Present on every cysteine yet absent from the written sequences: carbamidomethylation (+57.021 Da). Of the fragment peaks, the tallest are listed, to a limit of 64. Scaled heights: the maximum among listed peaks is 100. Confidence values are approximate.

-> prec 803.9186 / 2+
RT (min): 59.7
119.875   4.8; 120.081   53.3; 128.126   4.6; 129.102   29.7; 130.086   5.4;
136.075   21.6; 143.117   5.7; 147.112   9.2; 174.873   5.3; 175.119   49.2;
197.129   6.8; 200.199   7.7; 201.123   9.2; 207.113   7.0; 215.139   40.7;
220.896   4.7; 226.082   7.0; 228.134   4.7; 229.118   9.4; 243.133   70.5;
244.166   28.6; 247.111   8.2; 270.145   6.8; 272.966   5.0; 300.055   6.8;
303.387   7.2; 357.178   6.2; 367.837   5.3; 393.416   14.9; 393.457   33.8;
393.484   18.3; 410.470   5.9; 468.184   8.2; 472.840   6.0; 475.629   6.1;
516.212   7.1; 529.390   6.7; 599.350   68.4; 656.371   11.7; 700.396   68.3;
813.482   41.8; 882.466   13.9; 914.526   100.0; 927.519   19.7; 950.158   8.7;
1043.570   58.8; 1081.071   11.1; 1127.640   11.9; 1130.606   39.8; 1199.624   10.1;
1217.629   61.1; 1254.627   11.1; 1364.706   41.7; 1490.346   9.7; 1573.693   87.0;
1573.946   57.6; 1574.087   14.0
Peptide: LEFSSETITPVIDR
Confidence in the match: 0.99
Modifications: none | Elemental formula: C71H115N17O25 | Matched intensity: 57% | Backbone bonds with an ion: 9 of 13 | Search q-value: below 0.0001 | Source protein: Heterogeneous nuclear ribonucleoprotein l (Hnrnp l), putative (A0A3Q0KBW8) | Location: 116-129 | Neutral mass: 1605.823 Da | Order not shown by the fragments: L1-E2, P10-D13
Fragment annotation:
- F immonium, 120.081
- y1, 175.119
- PV internal, 197.129
- ID-CO internal, 201.123
- a2, 215.139
- ID internal, 229.118
- b2, 243.133
- y5, 599.350
- y6, 700.396
- y7, 813.482
- y8, 914.526
- y9, 1043.570
- y10, 1130.606
- y11-H2O, 1199.624
- y11, 1217.629
- y12, 1364.706

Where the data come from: This sample is of Schistosoma mansoni origin. The sample: material: esophageal fragment of adult worm; time: adult, 45 days after mouse infection. The proteins had been digested by trypsin. MS instrument: Q Exactive HF.